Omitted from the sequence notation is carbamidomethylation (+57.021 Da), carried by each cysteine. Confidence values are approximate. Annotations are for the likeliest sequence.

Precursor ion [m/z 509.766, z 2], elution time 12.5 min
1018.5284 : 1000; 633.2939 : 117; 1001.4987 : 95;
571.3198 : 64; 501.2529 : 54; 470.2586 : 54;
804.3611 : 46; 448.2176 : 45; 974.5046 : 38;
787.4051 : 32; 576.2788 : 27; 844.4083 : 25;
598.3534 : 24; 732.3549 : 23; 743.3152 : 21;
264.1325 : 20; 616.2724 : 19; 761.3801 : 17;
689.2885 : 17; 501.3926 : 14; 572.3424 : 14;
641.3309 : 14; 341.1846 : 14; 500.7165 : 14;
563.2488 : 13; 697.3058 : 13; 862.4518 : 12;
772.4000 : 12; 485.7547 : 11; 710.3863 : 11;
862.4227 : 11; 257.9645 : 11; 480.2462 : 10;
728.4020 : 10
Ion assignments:
* 448.22 = y4
* 563.25 = y5
* 761.38 = y7
* 862.42 = y8
* 571.32 = b5
* 787.41 = b7
* 844.41 = b8
* 641.33 = b6-NH3
* 501.25 = p-NH3 2+
* 1018.53 = p
Putative peptide: RTVVDSEGR
Est. probability: 0.90
Monoisotopic mass: 1017.5203 Da | Share of listed intensity explained: 66% | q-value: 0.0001 | Protein's organism: Homo sapiens | Precursor neutral mass: 1017.517 Da | Order taken from the database: S6-E7

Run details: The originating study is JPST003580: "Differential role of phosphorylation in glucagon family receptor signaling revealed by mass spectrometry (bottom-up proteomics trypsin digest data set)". The sample material stems from Homo sapiens. The sample: strain: FreeStyle 293-F; material: cells; treatment: GIP (1-42); dose: 1 µM; time: 10 min. The protease used was trypsin.